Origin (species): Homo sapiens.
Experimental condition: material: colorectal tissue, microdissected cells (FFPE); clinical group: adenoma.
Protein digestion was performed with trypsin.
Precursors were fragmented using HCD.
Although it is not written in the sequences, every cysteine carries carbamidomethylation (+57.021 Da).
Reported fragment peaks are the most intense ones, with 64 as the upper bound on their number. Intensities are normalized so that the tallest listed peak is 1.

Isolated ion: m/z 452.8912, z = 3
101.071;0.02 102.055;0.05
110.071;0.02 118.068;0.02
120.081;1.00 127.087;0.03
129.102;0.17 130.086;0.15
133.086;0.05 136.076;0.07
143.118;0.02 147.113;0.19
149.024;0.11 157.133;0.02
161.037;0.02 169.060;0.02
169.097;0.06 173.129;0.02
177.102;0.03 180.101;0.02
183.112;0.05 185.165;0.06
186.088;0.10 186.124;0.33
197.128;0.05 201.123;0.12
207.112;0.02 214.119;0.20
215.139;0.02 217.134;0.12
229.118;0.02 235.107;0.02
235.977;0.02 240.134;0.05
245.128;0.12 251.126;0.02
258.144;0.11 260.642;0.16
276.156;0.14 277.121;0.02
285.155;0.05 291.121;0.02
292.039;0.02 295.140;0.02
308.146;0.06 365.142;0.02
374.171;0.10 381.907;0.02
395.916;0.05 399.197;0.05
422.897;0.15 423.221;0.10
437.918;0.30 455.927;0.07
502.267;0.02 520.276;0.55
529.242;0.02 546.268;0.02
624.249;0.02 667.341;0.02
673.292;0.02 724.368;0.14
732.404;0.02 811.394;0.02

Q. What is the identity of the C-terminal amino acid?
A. The residue is lysine (K).

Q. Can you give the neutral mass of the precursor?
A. The expression (m/z − 1.00728) × 3 evaluates to 1355.652 Da.

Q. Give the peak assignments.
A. 101.071 is imm. Q, 102.055 is imm. E, 120.081 is imm. F, 129.102 is y1-H2O, 130.086 is y1-NH3, 147.113 is y1, 186.088 is internal GQ, 186.124 is a2, 207.112 is internal FS-CO, 214.119 is b2, 217.134 is internal FP-CO, 235.107 is internal FS, 245.128 is internal FP, 258.144 is y2-H2O, 260.642 is y4²⁺, 276.156 is y2, 285.155 is internal VGQ, 374.171 is internal PFE, 399.197 is b4, 423.221 is y3, 502.267 is y4-H2O, 520.276 is y4, 529.242 is b5-NH3, 546.268 is b5, 667.341 is y5, 673.292 is b7-NH3, 724.368 is y6, 811.394 is y7

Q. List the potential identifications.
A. NVGQFSGFPFEK, probability 99%

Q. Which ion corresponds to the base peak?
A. The peak at m/z 120.081 belongs to imm. F, i.e. the immonium ion of phenylalanine.